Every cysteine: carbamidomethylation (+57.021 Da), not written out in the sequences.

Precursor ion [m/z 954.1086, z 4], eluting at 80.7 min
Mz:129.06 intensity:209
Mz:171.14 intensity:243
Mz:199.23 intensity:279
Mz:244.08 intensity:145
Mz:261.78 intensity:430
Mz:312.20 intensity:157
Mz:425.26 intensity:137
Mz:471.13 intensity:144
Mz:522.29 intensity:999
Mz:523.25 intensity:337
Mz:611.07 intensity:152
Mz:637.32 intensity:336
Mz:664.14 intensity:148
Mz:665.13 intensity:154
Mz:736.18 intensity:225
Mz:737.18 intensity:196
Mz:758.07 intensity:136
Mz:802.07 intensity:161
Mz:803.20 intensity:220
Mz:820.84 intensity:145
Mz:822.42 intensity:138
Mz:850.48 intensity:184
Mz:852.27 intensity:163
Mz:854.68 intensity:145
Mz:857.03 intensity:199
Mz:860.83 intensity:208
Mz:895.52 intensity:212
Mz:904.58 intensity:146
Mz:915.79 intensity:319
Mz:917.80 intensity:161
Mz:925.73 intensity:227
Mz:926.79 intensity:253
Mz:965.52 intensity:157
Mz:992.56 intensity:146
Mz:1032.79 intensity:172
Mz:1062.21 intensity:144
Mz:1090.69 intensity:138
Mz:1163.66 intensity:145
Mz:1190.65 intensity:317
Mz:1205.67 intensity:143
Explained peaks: 312.20 is y2, 425.26 is y3, 522.29 is y4, 261.78 is y4 2+, 637.32 is y5, 850.48 is y7, 965.52 is y8, 860.83 is y14 2+, 857.03 is y22 3+, 664.14 is b7, 523.25 is y4 13C
Candidate sequences:
1) SGSTTDDDKGS[Phospho]DKEDVM[Oxidation]GDGS[Phospho]NDDDEDNVDPLHR - less likely
2) S[Phospho]GS[Phospho]TTDDDKGSDKEDVM[Oxidation]GDGSNDDDEDNVDPLHR - less likely
3) SGS[Phospho]TTDDDKGS[Phospho]DKEDVM[Oxidation]GDGSNDDDEDNVDPLHR - less likely
4) SGS[Phospho]TTDDDKGSDKEDVM[Oxidation]GDGS[Phospho]NDDDEDNVDPLHR - less likely

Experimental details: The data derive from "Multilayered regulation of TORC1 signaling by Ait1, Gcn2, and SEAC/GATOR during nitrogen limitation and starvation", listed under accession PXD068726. Taxonomy: Saccharomyces cerevisiae. The proteins were cleaved with trypsin. Mass spectrometer: Orbitrap Fusion Lumos. The fragment scans are low resolution (about ±0.5 m/z).